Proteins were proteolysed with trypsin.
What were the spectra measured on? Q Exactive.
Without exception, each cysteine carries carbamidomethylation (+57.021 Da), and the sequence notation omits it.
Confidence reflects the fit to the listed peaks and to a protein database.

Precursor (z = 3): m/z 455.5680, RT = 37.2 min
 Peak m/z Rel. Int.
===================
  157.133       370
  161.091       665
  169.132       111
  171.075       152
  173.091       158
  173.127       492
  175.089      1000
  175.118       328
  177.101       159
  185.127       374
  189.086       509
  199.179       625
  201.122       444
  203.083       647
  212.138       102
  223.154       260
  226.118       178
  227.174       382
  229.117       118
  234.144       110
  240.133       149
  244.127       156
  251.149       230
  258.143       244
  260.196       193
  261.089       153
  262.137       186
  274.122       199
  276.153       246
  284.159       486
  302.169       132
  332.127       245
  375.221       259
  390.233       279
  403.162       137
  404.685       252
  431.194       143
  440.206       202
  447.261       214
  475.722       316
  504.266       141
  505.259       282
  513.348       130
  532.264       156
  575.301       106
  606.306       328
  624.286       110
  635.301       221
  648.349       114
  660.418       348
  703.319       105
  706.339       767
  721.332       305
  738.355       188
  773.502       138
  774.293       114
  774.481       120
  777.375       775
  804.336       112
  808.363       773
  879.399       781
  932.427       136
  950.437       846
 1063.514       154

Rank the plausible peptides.
TSILAAANPM[Oxidation]FGR
ID confidence: high
Also possible: none found

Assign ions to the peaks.
950.437,y9
879.399,y8
808.363,y7
161.091,a2
189.086,b2
284.159,b3-H2O
175.118,y1
475.722,y9^2+
404.685,y7^2+
440.206,y8^2+
532.264,y10^2+
1063.514,y10
171.075,b2-H2O
302.169,b3

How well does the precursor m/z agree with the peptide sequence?
m/z calculated: 455.5712. Resulting error: -7.1 ppm.

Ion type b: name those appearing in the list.
b2 and b3.